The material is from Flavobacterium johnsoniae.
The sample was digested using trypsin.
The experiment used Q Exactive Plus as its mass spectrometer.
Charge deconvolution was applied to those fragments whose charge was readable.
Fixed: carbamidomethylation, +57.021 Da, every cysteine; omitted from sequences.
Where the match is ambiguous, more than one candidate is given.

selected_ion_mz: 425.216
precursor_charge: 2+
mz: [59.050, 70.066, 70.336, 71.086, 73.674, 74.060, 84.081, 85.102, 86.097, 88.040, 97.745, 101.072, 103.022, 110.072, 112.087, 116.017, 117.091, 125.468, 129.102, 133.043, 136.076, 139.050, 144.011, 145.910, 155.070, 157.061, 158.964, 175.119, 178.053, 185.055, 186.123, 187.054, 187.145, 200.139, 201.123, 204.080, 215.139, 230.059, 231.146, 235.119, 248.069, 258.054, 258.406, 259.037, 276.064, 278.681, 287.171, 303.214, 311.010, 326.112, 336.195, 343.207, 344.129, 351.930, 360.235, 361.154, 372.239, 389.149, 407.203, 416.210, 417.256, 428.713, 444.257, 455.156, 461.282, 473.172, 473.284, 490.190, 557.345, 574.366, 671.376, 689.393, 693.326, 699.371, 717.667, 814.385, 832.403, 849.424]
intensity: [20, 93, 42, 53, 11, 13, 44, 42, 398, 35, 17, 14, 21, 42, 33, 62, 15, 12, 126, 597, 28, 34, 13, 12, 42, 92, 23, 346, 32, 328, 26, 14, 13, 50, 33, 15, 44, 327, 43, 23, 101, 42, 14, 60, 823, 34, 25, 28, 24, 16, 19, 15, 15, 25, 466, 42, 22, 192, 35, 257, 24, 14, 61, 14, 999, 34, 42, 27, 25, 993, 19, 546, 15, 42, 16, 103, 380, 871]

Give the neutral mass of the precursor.
Neutral mass = 2 × (m/z − 1.00728) = 848.417 Da.

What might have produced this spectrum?
CDLTGKR - almost certain, 99%

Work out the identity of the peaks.
175.119: y1; 303.214: y2; 360.235: y3; 461.282: y4; 231.146: y4^2; 574.366: y5; 689.393: y6; 276.064: b2; 389.149: b3; 343.207: y3-17; 444.257: y4-17; 557.345: y5-17; 278.681: y5-18^2; 671.376: y6-18; 336.195: y6-18^2; 258.054: b2-18; 133.043: a1; 248.069: a2; 361.154: a3; 416.210: prec-18^2; 849.424: prec; 186.123: int GK; 187.145: int LT-28; 215.139: int LT; 287.171: int TGK; 74.060: immonium T; 84.081: immonium K-17; 86.097: immonium L/I; 88.040: immonium D; 112.087: immonium R-17

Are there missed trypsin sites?
The peptide has 1, after K6.

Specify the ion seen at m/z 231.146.
The signal at m/z 231.146 is annotated y4^2: the last 4 residues (TGKR), charge 2+.

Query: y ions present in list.
y1, y2, y3, y4, y5 and y6.

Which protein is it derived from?
Large ribosomal subunit protein bL28 (rpmB, A5F9Z1), residues 5 to 11.